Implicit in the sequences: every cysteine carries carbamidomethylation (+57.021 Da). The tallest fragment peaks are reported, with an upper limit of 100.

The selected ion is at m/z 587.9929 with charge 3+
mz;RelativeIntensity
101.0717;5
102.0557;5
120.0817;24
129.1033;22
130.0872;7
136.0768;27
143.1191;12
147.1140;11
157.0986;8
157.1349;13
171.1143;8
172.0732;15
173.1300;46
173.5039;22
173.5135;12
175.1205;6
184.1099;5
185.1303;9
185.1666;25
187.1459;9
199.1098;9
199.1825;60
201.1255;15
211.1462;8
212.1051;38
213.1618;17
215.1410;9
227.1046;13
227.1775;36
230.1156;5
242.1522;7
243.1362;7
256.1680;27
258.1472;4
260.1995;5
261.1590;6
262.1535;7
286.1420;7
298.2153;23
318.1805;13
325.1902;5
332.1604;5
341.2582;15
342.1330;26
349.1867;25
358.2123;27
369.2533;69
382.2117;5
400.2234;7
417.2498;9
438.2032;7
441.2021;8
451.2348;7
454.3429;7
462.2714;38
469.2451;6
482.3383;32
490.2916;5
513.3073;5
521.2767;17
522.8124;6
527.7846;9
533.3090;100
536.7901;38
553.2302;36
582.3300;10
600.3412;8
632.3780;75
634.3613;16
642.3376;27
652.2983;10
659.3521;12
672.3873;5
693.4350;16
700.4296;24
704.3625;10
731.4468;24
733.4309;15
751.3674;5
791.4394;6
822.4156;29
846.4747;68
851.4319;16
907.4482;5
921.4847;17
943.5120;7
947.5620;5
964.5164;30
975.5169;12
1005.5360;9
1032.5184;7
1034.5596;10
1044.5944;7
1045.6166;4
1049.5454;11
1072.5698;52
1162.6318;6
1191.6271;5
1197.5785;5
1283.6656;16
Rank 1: SLGASALLQVYNQVGNK (prob. 0.90)
Formula: C77H128N22O25; Calculated mass: 1760.9421 Da; Mass error: +8.4 ppm; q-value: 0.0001; Source protein: Phosphoribosylformylglycinamidine synthase (ADE6, P38972); Position in protein: 881-897; Neutral mass: 1760.957 Da; Order not shown by the fragments: S1-L2, A4-L7, N12-Q13
Peak annotations:
a2 173.1300
y7 822.4156
imm Y 136.0768
y1-H2O 129.1033
y8 921.4847
b2 201.1255
y3 318.1805
y6 659.3521
y9 1049.5454
y1 147.1140
b7-H2O 582.3300
y4 417.2498
b7 600.3412
y4-NH3 400.2234
y1-NH3 130.0872
y9-NH3 1032.5184
b6-H2O 469.2451
y2 261.1590
y10 1162.6318
imm Q 101.0717
b3 258.1472

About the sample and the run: Sample species: Saccharomyces cerevisiae. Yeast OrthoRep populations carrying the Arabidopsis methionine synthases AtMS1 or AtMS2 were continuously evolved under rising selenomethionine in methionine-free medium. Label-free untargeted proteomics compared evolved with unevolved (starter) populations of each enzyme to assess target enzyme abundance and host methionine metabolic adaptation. Conditions of this sample: method: nano C18 LC, Orbitrap Fusion DDA, label-free. The digest was prepared with trypsin. The fragmentation method was HCD.